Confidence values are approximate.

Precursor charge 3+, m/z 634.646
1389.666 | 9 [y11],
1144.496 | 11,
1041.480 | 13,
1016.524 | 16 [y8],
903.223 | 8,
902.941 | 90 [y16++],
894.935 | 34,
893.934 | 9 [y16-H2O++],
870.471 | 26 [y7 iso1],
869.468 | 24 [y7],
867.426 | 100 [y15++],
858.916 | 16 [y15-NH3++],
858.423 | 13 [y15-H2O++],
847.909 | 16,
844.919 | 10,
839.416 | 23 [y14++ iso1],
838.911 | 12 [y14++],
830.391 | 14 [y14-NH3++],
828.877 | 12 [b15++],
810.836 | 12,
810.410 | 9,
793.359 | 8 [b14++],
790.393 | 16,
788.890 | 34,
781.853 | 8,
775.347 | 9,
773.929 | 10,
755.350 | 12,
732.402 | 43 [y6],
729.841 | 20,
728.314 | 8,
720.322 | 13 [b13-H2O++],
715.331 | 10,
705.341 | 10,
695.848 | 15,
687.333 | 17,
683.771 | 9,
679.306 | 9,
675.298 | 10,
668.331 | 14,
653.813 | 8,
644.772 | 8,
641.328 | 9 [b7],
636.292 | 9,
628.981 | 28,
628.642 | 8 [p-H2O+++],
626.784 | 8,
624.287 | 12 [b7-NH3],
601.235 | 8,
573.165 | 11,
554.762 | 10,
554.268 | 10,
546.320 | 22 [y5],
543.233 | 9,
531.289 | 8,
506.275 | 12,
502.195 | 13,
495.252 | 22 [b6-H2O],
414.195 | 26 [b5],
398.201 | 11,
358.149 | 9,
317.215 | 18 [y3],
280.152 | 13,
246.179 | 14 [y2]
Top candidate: PAGTSVQNMFHWTQAVK
How sure: very strong
Modified residues: none; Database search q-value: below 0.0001; Source protein: Gastric triacylglycerol lipase (LIPF, P07098); Residues: 283-299; Species: Homo sapiens; Neutral mass: 1900.916 Da; Peptide ends: one end was not made by the enzyme

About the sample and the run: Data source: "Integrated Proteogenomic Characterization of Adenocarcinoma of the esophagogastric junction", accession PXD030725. The sample originates from Homo sapiens. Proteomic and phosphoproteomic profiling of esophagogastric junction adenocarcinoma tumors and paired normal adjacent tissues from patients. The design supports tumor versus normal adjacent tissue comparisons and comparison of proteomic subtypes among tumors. The protease here was trypsin. Instrument of acquisition: autoflex.